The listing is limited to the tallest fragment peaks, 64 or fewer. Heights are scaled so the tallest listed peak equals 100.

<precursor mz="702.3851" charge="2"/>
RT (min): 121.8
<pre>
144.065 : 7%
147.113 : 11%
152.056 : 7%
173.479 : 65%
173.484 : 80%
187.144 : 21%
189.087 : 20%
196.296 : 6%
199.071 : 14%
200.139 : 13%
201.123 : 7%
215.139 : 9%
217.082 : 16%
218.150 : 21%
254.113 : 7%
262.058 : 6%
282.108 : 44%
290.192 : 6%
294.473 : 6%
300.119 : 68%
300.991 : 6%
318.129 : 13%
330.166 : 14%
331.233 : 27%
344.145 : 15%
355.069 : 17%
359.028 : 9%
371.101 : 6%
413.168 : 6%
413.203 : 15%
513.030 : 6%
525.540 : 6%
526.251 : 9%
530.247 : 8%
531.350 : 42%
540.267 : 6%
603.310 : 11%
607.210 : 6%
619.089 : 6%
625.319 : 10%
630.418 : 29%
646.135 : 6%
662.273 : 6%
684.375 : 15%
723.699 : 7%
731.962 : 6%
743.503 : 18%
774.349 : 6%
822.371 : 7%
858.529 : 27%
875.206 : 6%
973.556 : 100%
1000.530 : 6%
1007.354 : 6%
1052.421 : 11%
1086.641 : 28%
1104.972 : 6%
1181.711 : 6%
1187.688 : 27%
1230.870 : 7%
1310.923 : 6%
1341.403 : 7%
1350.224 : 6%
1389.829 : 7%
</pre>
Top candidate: DTTLDDLVSILAK, probability 0.99
Elemental formula: C61H106N14O23 | Monoisotopic mass: 1402.7555 Da | Source protein: Uncharacterized protein (CHLRE_06g298350v5, A8IP37) | Location: 206-218 | Species: Chlamydomonas reinhardtii | Observed mass: 1402.756 Da | Stretches of unproven order: D1-T2, S9-I10
Fragment matches: y(1) 147.11; y(2) 218.15; y(3) 331.23; y(5) 531.35; y(6) 630.42; y(7) 743.50; y(8) 858.53; y(9) 973.56; y(10) 1086.64; y(11) 1187.69; b(2) 217.08; b(3) 318.13; b(7) 774.35; y(2)-18 200.14; y(2)-17 201.12; b(2)-18 199.07; b(3)-18 300.12; b(4)-18 413.20; a(2) 189.09; int TL-28 187.14; int TL 215.14; int TLD 330.17; int LDD 344.15

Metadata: Sampled organism(s): Chlamydomonas reinhardtii. Sample conditions: material: soluble secretome of mating gametes; extract: SDS-PAGE gel slice, tryptic digest. Protein digestion was performed with trypsin. The fragmentation method was HCD, and the measurements were made on Orbitrap Fusion.